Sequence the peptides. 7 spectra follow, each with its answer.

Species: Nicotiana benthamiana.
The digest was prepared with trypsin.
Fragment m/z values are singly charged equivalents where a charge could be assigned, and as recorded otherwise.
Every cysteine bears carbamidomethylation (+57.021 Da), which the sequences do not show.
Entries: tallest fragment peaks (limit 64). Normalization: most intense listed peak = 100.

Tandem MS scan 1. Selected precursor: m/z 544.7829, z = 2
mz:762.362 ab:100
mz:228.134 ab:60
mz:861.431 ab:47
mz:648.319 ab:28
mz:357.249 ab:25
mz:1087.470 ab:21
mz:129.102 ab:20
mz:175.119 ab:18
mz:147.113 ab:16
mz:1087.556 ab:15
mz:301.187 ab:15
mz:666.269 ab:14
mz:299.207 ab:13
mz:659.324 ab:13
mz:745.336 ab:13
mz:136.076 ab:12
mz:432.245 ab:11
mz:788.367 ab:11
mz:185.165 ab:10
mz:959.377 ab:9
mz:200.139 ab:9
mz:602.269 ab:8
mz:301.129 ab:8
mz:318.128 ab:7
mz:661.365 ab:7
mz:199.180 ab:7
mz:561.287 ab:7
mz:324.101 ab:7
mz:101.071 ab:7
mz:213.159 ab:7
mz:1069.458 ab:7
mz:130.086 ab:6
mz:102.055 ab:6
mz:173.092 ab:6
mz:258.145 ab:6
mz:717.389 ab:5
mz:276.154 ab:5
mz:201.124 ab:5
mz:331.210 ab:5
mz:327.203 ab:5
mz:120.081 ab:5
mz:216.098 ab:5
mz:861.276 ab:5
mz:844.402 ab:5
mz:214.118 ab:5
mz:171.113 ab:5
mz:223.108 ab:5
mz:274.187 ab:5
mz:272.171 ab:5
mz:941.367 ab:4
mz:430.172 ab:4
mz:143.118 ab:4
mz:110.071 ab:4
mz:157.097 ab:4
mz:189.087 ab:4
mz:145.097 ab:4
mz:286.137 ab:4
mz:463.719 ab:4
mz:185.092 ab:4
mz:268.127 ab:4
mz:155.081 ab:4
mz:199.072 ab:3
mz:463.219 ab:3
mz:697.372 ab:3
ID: GGLVNSEGVEK, 99%
PTMs: none
Ion assignments: 147.11 is y1+; 276.15 is y2+; 432.25 is y4+; 561.29 is y5+; 648.32 is y6+; 762.36 is y7+; 861.43 is y8+; 228.13 is b3+; 327.20 is b4+; 129.10 is y1-H2O+; 130.09 is y1-NH3+; 258.15 is y2-H2O+; 745.34 is y7-NH3+; 844.40 is y8-NH3+; 200.14 is a3+; 299.21 is a4+; 143.12 is int(GL-CO); 157.10 is int(GV); 171.11 is int(GL); 185.17 is int(LV-CO); 213.16 is int(LV); 214.12 is int(VN); 268.13 is int(EGV-H2O); 286.14 is int(EGV); 102.06 is immonium E

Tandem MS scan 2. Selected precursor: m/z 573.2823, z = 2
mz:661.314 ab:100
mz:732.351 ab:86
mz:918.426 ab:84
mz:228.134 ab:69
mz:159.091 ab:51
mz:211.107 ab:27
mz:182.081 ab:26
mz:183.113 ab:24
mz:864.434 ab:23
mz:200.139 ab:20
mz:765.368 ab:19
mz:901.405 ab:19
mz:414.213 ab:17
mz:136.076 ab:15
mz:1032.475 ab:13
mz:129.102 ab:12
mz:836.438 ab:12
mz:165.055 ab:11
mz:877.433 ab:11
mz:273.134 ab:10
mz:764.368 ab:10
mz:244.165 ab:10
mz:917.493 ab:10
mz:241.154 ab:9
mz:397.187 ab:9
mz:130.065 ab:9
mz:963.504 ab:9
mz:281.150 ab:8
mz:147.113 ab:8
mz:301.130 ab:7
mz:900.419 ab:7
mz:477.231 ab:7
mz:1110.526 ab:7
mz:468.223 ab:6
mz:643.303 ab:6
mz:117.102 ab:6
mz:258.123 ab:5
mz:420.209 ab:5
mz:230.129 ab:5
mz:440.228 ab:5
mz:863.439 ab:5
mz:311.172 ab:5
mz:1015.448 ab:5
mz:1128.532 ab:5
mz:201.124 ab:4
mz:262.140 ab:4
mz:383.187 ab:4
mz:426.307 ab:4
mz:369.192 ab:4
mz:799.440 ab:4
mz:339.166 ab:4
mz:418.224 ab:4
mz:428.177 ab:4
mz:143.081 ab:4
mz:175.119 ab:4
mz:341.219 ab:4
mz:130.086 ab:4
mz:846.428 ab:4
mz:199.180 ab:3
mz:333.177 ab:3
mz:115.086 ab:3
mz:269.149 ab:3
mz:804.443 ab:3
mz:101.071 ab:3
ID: LNWASPGSGEK, 99%
PTMs: none
Ion assignments: 147.11 is y1+; 333.18 is y3+; 420.21 is y4+; 477.23 is y5+; 661.31 is y7+; 732.35 is y8+; 918.43 is y9+; 1032.48 is y10+; 228.13 is b2+; 414.21 is b3+; 129.10 is y1-H2O+; 130.09 is y1-NH3+; 643.30 is y7-H2O+; 900.42 is y9-H2O+; 901.41 is y9-NH3+; 1015.45 is y10-NH3+; 211.11 is b2-NH3+; 397.19 is b3-NH3+; 468.22 is b4-NH3+; 200.14 is a2+; 230.13 is int(WA-CO); 258.12 is int(WA); 273.13 is int(NW-CO); 301.13 is int(NW); 428.18 is int(PGSGE); 159.09 is immonium W

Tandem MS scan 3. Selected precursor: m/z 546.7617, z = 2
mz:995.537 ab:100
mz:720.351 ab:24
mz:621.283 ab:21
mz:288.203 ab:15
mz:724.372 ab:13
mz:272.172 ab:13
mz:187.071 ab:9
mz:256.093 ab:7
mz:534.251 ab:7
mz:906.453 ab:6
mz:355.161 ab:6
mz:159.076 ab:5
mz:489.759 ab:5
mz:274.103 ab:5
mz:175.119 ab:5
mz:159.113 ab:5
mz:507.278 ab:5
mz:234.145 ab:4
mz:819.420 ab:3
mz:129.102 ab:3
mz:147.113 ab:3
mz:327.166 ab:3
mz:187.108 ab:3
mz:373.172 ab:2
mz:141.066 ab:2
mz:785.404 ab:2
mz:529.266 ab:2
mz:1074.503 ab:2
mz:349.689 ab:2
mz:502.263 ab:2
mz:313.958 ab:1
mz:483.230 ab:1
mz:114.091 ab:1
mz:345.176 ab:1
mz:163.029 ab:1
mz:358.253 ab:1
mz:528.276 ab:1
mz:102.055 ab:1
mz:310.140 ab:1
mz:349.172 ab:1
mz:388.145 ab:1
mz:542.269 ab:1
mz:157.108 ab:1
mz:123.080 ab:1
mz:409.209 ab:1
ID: GESVVSGGADSK, 99%
PTMs: none
Ion assignments: 147.11 is y1+; 234.15 is y2+; 349.17 is y3+; 534.25 is y6+; 621.28 is y7+; 720.35 is y8+; 819.42 is y9+; 906.45 is y10+; 187.07 is b2+; 274.10 is b3+; 373.17 is b4+; 129.10 is y1-H2O+; 256.09 is b3-H2O+; 355.16 is b4-H2O+; 159.08 is a2+; 345.18 is a4+; 102.06 is immonium E

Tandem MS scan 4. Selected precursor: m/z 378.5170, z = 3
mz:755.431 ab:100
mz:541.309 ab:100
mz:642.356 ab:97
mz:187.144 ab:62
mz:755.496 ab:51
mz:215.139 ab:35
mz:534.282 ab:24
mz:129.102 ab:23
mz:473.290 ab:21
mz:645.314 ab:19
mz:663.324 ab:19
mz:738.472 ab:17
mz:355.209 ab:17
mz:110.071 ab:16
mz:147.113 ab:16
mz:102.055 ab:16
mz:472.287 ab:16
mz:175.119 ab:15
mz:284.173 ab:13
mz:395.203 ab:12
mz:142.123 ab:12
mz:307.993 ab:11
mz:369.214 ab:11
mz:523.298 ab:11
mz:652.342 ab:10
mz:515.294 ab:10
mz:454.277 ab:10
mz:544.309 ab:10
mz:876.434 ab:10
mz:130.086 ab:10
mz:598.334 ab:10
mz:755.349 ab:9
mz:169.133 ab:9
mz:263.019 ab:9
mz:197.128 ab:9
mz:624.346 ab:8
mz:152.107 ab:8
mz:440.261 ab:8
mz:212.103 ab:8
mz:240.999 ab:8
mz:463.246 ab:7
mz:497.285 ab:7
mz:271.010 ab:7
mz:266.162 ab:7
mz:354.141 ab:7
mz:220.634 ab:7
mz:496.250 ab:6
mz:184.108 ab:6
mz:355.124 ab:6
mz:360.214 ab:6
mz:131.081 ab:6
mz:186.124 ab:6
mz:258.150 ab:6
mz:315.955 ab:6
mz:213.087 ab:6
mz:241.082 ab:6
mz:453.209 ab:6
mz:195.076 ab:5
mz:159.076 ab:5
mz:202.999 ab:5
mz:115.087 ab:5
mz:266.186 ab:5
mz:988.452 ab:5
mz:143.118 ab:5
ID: QENVEACRK, 90%
PTMs: only the fixed ones
Ion assignments: 147.11 is y1+; 463.25 is y3+; 534.28 is y4+; 663.32 is y5+; 876.43 is y7+; 129.10 is y1-H2O+; 130.09 is y1-NH3+; 645.31 is y5-H2O+; 988.45 is y8-NH3+; 241.08 is b2-NH3+; 354.14 is b3-H2O+; 355.12 is b3-NH3+; 453.21 is b4-H2O+; 102.06 is immonium E

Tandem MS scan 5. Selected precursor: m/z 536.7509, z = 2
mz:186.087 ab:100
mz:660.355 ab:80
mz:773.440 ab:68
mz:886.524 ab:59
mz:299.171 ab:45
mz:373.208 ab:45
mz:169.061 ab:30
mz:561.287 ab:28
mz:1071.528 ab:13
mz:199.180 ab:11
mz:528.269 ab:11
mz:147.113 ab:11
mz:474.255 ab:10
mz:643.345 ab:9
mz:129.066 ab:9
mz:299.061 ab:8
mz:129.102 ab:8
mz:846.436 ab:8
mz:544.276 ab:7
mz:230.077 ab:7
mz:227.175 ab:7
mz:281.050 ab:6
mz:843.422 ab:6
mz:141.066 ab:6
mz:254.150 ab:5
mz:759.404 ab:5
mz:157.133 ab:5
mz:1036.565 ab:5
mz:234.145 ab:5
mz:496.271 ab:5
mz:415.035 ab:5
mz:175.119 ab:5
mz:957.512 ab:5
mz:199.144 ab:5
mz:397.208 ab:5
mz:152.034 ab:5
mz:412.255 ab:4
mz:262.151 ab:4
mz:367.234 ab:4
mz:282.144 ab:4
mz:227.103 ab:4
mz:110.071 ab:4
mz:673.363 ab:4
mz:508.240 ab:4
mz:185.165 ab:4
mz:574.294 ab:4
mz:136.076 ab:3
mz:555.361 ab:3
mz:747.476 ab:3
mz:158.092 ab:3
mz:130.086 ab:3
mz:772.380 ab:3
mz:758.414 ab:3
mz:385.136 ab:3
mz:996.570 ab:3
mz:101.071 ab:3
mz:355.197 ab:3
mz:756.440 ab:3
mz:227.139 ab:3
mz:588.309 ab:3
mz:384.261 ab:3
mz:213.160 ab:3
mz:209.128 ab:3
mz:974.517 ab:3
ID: DNAEVFYSK, 90%
PTMs: none
Ion assignments: 147.11 is y1+; 234.15 is y2+; 397.21 is y3+; 544.28 is y4+; 643.35 is y5+; 772.38 is y6+; 843.42 is y7+; 230.08 is b2+; 129.10 is y1-H2O+; 130.09 is y1-NH3+; 136.08 is immonium Y

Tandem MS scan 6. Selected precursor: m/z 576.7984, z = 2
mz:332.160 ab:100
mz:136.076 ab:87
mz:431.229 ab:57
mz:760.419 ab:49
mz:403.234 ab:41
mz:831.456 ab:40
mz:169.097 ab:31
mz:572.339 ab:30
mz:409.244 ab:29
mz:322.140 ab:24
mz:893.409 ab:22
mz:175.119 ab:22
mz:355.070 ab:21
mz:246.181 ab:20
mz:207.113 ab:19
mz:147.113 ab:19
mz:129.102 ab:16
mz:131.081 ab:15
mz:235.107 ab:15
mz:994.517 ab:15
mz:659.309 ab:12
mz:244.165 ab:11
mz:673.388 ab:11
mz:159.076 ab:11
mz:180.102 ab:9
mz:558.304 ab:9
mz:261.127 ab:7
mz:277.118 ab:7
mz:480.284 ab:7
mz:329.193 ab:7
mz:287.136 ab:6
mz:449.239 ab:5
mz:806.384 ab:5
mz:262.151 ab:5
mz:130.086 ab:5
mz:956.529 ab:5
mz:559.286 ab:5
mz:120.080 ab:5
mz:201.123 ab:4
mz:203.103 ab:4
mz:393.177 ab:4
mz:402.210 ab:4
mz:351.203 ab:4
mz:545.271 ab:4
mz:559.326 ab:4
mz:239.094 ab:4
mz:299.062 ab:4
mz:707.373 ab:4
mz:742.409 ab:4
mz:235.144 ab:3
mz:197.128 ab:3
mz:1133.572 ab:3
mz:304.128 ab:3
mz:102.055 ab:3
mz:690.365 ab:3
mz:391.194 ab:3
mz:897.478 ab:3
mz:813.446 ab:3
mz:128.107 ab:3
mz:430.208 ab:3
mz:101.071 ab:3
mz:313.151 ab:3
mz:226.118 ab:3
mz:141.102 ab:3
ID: SAYASTPTNLK, 99%
PTMs: none
Ion assignments: 147.11 is y1+; 572.34 is y5+; 673.39 is y6+; 760.42 is y7+; 831.46 is y8+; 994.52 is y9+; 159.08 is b2+; 322.14 is b3+; 393.18 is b4+; 129.10 is y1-H2O+; 130.09 is y1-NH3+; 742.41 is y7-H2O+; 813.45 is y8-H2O+; 304.13 is b3-H2O+; 131.08 is a2+; 313.15 is int(PTN); 136.08 is immonium Y

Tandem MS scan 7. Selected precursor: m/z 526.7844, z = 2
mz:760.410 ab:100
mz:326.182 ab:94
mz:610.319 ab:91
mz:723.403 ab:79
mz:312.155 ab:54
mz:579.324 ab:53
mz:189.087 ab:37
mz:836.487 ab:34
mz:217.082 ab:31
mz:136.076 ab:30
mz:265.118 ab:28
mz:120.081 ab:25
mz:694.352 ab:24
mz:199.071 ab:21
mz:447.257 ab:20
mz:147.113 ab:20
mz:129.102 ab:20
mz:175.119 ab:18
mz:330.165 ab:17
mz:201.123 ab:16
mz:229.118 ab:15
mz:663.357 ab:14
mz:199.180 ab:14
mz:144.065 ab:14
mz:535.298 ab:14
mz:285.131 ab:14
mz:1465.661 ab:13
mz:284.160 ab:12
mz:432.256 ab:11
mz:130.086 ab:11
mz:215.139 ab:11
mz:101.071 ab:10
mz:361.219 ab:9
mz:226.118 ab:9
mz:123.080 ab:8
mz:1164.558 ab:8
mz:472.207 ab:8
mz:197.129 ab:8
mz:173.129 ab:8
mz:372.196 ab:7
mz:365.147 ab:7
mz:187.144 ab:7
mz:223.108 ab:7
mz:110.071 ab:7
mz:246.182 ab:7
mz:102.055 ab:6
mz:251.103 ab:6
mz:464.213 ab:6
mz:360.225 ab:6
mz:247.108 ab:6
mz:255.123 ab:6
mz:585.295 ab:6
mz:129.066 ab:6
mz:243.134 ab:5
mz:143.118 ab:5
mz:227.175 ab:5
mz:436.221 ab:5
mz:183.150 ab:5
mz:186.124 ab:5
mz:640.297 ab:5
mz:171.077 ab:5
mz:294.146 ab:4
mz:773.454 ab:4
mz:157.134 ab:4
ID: DTLLYSNVK, 99%
PTMs: none
Ion assignments: 147.11 is y1+; 246.18 is y2+; 360.23 is y3+; 447.26 is y4+; 610.32 is y5+; 723.40 is y6+; 836.49 is y7+; 217.08 is b2+; 330.17 is b3+; 129.10 is y1-H2O+; 130.09 is y1-NH3+; 199.07 is b2-H2O+; 312.16 is b3-H2O+; 189.09 is a2+; 365.15 is int(YSN); 464.21 is int(YSNV); 136.08 is immonium Y